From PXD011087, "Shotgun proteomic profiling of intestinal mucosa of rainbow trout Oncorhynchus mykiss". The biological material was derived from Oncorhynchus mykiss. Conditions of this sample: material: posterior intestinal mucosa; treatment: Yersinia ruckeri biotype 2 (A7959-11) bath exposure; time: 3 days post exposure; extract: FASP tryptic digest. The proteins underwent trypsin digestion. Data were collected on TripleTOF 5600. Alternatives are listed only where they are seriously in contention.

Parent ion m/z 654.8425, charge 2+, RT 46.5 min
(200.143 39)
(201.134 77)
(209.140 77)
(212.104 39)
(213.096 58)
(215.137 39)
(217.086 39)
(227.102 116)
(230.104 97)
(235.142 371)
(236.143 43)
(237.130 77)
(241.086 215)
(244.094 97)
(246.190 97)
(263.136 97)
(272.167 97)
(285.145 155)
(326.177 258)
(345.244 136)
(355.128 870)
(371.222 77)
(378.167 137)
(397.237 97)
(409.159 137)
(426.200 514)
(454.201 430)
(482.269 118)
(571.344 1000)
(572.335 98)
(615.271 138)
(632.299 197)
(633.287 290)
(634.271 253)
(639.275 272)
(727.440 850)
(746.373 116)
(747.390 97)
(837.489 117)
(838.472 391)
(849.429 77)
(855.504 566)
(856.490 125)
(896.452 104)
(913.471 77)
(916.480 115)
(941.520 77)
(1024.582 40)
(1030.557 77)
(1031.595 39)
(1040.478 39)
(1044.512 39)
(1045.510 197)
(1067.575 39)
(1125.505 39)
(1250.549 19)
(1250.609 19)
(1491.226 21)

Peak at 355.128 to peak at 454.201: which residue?
The interval measures 99.073 and matches valine (V), residue mass 99.068.

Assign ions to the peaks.
345.244 y3 +VVK; 571.344 y5 +PE; 727.440 y7 +GV; 855.504 y8 +Q; 241.086 b2 +[Gln->pyro-Glu]-QE; 355.128 b3 +N; 454.201 b4 +V; 639.275 b6 +QG; 837.489 y8-H2O; 838.472 y8-NH3; 1045.510 b10-H2O; 426.200 a4; 227.102 internal-PE; 244.094 internal-EN

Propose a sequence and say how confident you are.
[Gln->pyro-Glu]-QENVQGVPEVVK - confident